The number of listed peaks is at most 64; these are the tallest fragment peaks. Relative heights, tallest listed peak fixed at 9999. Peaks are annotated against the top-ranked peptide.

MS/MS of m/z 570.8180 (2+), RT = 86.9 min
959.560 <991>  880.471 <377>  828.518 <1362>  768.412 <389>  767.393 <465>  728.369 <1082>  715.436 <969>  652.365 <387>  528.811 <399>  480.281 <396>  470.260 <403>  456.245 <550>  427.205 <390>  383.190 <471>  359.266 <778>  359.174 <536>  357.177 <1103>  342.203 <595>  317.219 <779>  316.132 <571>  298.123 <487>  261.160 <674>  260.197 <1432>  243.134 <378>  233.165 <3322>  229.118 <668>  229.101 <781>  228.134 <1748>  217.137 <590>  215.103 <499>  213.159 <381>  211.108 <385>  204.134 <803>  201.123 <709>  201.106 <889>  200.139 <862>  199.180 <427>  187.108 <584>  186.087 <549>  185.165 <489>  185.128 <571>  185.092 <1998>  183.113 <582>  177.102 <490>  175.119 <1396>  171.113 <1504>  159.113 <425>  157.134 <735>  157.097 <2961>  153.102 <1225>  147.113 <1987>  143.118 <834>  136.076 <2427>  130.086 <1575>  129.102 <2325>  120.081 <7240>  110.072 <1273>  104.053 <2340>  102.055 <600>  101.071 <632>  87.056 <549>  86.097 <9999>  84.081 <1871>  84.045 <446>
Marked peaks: 147.11 = y1 +K, 204.13 = y2 +G, 317.22 = y3 +L, 480.28 = y4 +Y, 652.37 = y6 +AT, 767.39 = y7 +D, 880.47 = y8 +L, 261.16 = b2 +FI, 129.10 = y1-H2O, 130.09 = y1-NH3, 187.11 = y2-NH3, 233.17 = a2, 143.12 = LG-CO internal, 171.11 = LG internal, 201.12 = LD-CO internal, 229.12 = LD internal, 342.20 = ILD internal, 84.08 = K-NH3 immonium, 86.10 = L/I immonium, 120.08 = F immonium, 136.08 = Y immonium
Leading candidate: FILDATYLGK
ID confidence: 99%
Not ruled out: nothing close
Mods: none | Formula: C55H85N11O15 | Calculated mass: 1139.6227 Da | Mass error: -1.1 ppm | Bonds covered: 7 of 9 | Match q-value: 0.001 | Protein's organism: Staphylococcus aureus | Measured neutral mass: 1139.621 Da

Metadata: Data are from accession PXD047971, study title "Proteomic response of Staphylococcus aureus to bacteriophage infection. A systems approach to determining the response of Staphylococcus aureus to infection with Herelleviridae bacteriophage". Organism of origin: Staphylococcus aureus. Recorded for this sample: strain: SA191REV (sequence type 239); material: cells; medium: LB. The protein sample was treated with trypsin for digestion. Mass spectrometer used: Q Exactive HF.